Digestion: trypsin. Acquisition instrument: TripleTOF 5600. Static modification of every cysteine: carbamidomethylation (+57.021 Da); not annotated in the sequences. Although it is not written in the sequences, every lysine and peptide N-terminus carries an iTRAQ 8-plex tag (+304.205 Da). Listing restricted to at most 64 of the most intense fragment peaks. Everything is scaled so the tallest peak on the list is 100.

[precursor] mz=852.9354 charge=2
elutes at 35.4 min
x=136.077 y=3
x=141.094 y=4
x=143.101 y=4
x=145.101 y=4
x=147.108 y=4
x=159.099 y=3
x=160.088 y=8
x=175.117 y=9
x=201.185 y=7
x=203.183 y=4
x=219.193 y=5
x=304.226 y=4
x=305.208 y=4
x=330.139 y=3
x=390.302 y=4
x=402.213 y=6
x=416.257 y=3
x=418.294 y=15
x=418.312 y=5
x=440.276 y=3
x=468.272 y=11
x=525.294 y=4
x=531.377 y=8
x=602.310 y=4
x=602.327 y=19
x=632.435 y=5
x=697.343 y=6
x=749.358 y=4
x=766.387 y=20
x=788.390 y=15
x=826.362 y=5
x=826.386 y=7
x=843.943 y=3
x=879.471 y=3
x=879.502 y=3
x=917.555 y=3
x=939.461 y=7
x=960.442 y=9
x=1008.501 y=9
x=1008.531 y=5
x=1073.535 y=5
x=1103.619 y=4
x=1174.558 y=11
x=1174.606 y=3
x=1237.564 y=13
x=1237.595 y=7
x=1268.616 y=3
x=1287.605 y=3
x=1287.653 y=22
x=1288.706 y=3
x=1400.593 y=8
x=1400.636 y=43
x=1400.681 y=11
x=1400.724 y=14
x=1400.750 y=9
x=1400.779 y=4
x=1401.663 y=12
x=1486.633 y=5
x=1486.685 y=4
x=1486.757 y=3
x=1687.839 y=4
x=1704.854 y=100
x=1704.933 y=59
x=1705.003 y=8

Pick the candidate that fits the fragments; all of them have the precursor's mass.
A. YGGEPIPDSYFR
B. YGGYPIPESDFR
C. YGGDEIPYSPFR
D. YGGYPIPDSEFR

YGGDEIPYSPFR, candidate C.

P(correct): 85%
Peak labels: 1704.854 [precursor] | 766.387 [y6] | 468.272 [b1] | 175.117 [y1] | 1008.501 [y8] | 939.461 [b6] | 826.386 [b5] | 1237.595 [y11] | 402.213 [y3-NH3] | 697.343 [b4] | 749.358 [y6-NH3] | 525.294 [b2] | 440.276 [a1] | 879.471 [y7] | 1268.616 [b9-H2O] | 136.077 [Imm-Y]